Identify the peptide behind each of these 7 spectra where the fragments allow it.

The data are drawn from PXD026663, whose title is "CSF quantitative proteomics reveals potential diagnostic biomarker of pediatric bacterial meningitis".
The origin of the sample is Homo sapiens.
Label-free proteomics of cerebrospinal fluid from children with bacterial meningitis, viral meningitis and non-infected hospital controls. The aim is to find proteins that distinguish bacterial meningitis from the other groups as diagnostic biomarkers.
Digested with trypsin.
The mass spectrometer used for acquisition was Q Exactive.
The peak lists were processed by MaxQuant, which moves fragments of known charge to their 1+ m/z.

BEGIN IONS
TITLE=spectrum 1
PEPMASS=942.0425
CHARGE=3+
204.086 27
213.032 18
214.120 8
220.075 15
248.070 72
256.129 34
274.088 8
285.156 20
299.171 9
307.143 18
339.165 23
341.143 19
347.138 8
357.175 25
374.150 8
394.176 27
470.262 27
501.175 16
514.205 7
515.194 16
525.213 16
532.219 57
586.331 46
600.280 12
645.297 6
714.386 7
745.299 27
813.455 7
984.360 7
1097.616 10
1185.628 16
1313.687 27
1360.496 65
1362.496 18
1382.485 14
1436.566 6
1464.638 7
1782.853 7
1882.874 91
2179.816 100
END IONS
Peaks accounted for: 307.143 y2 | 394.176 y3 | 525.213 y4 | 745.299 y6 | 1360.496 y11 | 2179.816 y18 | 248.070 b2 | 347.138 b3 | 532.219 b5 | 645.297 b6 | 514.205 b5-H2O | 515.194 b5-NH3 | 220.075 a2 | 214.120 internal VN | 285.156 internal VNA | 299.171 internal NAI | 374.150 internal C(+57.02)VN | 501.175 internal PC(+57.02)NE
Putative peptide: SC(+57.02)VNAIPDQC(+57.02)SPLPC(+57.02)NEDGYMSC(+57.02)K with a sodium ion in place of a proton (+21.982 Da); the site is not settled
Confidence: 40%
Runners-up: nothing close

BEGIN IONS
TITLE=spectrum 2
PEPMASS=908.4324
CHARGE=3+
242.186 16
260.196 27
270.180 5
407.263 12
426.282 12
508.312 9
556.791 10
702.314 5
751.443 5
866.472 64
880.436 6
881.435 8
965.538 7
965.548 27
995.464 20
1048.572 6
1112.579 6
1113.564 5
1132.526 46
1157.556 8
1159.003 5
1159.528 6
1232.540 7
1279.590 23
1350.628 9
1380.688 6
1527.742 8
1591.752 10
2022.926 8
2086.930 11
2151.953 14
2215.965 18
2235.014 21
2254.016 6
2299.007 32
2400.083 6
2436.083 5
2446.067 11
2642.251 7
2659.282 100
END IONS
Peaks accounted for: 260.196 y2 | 407.263 y3 | 508.312 y4 | 880.436 y7 | 995.464 y8 | 1132.526 y9 | 1279.590 y10 | 1350.628 y11 | 270.180 b2 | 426.282 b3 | 751.443 b6 | 866.472 b7 | 965.538 b8 | 1112.579 b9 | 556.791 b9²⁺ | 1591.752 b13 | 2086.930 b17 | 2215.965 b18 | 1159.003 b19²⁺ | 1232.540 b20²⁺ | 2436.083 y20-H2O | 1048.572 b9-CH4SO | 1380.688 b12-CH4SO | 2022.926 b17-CH4SO | 2299.007 b19-H2O | 2400.083 b20-CH4SO | 2446.067 b20-H2O | 242.186 a2
Putative peptide: (+57.02)-LVRPEVDVM(+15.99)C(+57.02)TAFHDNEETFLK
Confidence: 70%
Runners-up: nothing close

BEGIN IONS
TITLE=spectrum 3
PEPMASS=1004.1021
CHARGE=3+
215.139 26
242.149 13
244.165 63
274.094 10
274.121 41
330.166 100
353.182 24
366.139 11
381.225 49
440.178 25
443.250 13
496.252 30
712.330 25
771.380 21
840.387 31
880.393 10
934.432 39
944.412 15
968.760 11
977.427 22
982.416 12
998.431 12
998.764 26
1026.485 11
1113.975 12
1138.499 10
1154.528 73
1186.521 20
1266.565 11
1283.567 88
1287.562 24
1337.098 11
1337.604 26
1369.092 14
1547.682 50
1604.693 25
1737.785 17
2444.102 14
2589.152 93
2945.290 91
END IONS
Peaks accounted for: 982.416 y7 | 1138.499 y8 | 840.387 b8 | 1287.562 b23-H2O²⁺ | 998.431 precursor-NH3³⁺ | 998.764 precursor-NH3³⁺+i
Putative peptide: NGALC(+57.02)NPITGAC(+57.02)HC(+57.02)AAGFRGW(+3.99)RC(+57.02)EDR
Confidence: 30%
Runners-up: nothing close

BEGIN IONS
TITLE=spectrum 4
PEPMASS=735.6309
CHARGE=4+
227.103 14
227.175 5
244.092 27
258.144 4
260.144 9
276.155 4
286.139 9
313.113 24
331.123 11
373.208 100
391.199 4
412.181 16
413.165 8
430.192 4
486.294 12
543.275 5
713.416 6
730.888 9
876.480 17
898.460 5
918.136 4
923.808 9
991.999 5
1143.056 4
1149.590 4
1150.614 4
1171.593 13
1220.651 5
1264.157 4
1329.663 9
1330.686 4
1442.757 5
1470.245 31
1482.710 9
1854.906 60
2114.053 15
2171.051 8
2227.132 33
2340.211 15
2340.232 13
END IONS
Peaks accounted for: none made
Putative peptide: unassigned

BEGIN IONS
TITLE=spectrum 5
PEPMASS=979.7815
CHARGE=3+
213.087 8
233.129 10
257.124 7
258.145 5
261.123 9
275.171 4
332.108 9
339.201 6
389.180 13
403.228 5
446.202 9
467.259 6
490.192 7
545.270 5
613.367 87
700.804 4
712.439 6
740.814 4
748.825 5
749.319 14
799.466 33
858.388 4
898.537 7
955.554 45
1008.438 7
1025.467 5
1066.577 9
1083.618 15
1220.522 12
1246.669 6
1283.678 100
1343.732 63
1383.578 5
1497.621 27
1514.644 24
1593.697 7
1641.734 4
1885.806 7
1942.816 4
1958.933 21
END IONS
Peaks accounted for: 1383.578 y11 | 1220.522 y21²⁺
Putative peptide: HQKTPENYPNAGLTMNYC(+57.02)RNPDADK selected as M+3
Confidence: 55%
Runners-up: nothing close

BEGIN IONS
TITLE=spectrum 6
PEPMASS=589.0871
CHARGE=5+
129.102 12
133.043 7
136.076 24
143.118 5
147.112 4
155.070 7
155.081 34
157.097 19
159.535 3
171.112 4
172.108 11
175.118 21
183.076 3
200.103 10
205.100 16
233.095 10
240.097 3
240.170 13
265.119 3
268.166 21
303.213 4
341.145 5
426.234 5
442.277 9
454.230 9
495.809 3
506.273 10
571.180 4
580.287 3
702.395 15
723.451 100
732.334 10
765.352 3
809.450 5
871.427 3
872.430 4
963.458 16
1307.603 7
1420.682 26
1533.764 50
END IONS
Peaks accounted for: none made
Putative peptide: no reliable match

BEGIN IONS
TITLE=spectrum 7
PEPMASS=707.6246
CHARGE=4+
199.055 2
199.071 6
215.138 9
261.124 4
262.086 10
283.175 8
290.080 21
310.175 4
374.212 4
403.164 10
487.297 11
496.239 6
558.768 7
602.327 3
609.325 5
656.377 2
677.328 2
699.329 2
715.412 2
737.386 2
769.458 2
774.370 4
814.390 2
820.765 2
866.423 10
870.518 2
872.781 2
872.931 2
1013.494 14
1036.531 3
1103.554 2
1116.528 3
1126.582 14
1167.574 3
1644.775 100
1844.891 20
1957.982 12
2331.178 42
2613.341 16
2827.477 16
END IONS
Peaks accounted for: 374.212 y3 | 487.297 y4 | 602.327 y5 | 715.412 y6 | 1103.554 y9 | 677.328 y11²⁺ | 774.370 y13²⁺ | 1644.775 y14 | 1844.891 y16 | 1957.982 y17 | 2331.178 y20 | 2613.341 y23 | 215.138 b2 | 870.518 b8 | 814.390 y14-NH3²⁺ | 2827.477 precursor | 261.124 internal PY | 283.175 internal PGK | 656.377 internal PGKPYI
Putative peptide: ITPGKPYILTVPGHLDEMQLDIQAR plus a sodium ion in place of a proton (+21.982 Da), site not determined
Confidence: 90%
Runners-up: nothing close